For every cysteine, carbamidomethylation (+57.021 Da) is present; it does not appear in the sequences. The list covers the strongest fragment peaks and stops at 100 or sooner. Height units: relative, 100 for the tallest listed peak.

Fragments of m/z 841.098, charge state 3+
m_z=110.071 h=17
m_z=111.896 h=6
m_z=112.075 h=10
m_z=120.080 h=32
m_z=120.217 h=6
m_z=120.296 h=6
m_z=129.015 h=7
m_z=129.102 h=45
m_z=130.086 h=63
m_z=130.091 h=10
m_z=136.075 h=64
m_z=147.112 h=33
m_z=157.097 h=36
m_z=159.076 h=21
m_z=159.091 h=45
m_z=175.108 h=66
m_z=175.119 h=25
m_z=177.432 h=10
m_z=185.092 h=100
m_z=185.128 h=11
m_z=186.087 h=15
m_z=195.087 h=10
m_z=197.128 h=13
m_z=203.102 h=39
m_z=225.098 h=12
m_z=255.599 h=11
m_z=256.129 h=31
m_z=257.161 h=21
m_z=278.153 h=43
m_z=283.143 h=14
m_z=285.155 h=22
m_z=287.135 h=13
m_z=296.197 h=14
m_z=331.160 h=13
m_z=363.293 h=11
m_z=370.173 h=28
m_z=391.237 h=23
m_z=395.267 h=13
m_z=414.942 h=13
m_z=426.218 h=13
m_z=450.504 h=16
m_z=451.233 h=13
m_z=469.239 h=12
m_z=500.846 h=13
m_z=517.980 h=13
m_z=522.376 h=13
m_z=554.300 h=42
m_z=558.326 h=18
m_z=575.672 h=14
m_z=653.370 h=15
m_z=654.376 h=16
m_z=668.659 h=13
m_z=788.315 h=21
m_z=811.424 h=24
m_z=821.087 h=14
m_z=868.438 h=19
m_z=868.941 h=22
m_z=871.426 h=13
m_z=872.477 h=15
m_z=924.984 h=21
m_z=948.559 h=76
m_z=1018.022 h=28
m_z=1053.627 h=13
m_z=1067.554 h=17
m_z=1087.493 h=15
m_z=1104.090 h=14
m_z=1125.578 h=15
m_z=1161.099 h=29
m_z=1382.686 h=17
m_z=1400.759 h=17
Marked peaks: 110.071 -> Imm-H, 129.102 -> y1-H2O+, 130.086 -> y1-NH3+, 136.075 -> Imm-Y, 147.112 -> y1+, 157.097 -> GV internal, 159.091 -> Imm-W, 175.108 -> a2+, 185.092 -> b2-H2O+, 186.087 -> AGG internal, 197.128 -> PV internal, 203.102 -> b2+, 256.129 -> b3-H2O+, 278.153 -> y2+, 285.155 -> AGGV internal, 287.135 -> TAGG internal, 296.197 -> PVV internal, 331.160 -> b4+, 370.173 -> b5-H2O+, 391.237 -> y3+, 395.267 -> PVVV internal, 469.239 -> b6-H2O+, 554.300 -> y4+, 558.326 -> PVVVY internal, 653.370 -> y5+, 868.438 -> y15++, 868.941 -> y15++ isotope, 924.984 -> y16++, 948.559 -> y8+, 1018.022 -> y17++, 1067.554 -> y18++, 1400.759 -> y12+
Candidates:
1. TTAGGVWLDGYSDHLPVVVYLMK: 99%
Modified residues: none
Elemental formula: C117H177N27O33S
Intensity explained: 65%
Cleavages seen: 13 of 22
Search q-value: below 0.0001
Order taken from the database: A3-G4, D9-Y11, S12-L15, P16-V18

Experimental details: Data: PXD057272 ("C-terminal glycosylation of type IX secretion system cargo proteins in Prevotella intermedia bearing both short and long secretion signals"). The sample was sourced from Prevotella intermedia ATCC 25611 = DSM 20706. Recorded for this sample: strain: ATCC 25611; medium: brain-heart infusion and tryptic soy broth with hemin, vitamin K and cysteine; time: 24 h growth. The peptides come from proteins digested with trypsin. Instrument for these spectra: Orbitrap Fusion Lumos.